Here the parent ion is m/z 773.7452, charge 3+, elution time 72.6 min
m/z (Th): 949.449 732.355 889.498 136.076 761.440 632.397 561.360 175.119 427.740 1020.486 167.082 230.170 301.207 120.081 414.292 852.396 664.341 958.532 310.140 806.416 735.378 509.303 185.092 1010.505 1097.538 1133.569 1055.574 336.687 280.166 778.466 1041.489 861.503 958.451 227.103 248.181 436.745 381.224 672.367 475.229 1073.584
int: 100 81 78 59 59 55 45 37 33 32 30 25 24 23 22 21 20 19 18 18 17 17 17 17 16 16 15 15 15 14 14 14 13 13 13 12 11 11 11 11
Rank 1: (tmt)-ALFAEQPSLIAPGGNAYTNR
Match probability: 0.99
PTMs: a TMT 6/10/11-plex tag on the N-terminus
Calculated mass: 2318.2222 Da
Precursor mass error: -3.6 ppm
Explained intensity: 64%
From protein: C-phycocyanin beta subunit (cpcB1, P06539)
Organism: Synechococcus elongatus
Precursor neutral mass: 2318.214 Da
Identified fragments: 120.081 [imm(F)] | 136.076 [imm(Y)] | 167.082 [internal PS-H2O] | 175.119 [y1+] | 185.092 [internal PS] | 230.170 [intact tag] | 301.207 [b1+] | 414.292 [b2+] | 475.229 [y9++] | 561.360 [b3+] | 632.397 [b4+] | 761.440 [b5+] | 852.396 [y8+] | 861.503 [a6+] | 889.498 [b6+] | 949.449 [y9+] | 1020.486 [y10+] | 1055.574 [b8-H2O+] | 1073.584 [b8+] | 1133.569 [y11+]
Probably co-isolated: (tmt)-AVGC(cam)DPETYSGFAAGFGVER/3 at m/z 773.70, with 664.341 [y6+] | 732.355 [b5+] | 735.378 [y7+] | 806.416 [y8+] | 958.451 [b7+] | 1010.505 [y10+] | 1097.538 [y11+]

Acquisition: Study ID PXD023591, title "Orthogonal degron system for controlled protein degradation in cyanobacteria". Organism: Synechococcus elongatus PCC 7942 = FACHB-805. The peptides result from digestion with trypsin.